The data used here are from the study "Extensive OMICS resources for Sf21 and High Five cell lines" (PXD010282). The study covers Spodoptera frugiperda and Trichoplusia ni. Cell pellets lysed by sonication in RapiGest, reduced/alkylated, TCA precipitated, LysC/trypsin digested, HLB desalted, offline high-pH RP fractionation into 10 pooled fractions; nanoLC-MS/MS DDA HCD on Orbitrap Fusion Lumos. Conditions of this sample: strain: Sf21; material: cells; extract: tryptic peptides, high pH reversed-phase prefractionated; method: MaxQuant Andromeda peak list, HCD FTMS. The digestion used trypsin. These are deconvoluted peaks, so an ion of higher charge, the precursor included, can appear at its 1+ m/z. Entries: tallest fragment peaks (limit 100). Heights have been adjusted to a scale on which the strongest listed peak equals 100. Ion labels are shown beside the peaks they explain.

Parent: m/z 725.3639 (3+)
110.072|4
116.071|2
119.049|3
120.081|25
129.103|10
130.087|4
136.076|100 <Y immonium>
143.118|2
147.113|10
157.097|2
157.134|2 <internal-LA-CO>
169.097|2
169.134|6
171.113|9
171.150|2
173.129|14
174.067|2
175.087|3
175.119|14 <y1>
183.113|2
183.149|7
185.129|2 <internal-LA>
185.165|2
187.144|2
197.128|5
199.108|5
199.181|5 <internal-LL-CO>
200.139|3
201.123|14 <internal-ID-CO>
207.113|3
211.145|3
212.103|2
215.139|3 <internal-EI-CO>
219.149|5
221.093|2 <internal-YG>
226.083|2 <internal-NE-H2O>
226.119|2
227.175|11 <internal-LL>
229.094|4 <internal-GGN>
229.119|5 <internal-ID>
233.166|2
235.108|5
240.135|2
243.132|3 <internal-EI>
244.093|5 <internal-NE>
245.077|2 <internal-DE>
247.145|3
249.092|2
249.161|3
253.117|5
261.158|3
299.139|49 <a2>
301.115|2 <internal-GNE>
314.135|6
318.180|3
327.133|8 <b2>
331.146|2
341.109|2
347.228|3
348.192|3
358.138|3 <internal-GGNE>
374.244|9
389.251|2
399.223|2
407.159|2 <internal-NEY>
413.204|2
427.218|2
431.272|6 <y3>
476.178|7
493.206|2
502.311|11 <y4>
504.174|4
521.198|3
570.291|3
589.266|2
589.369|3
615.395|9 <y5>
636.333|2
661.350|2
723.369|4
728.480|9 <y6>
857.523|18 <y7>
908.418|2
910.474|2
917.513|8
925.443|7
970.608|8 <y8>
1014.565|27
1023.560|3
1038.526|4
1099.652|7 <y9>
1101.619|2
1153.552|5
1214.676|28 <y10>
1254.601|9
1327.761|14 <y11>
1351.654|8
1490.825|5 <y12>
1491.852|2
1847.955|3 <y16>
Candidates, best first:
* YYGGNEYIDEIELLAQKR, probability 99%
Mods: none
Monoisotopic mass: 2173.0691 Da
Error: +0.3 ppm
Intensity explained: 53%
Observed mass: 2173.070 Da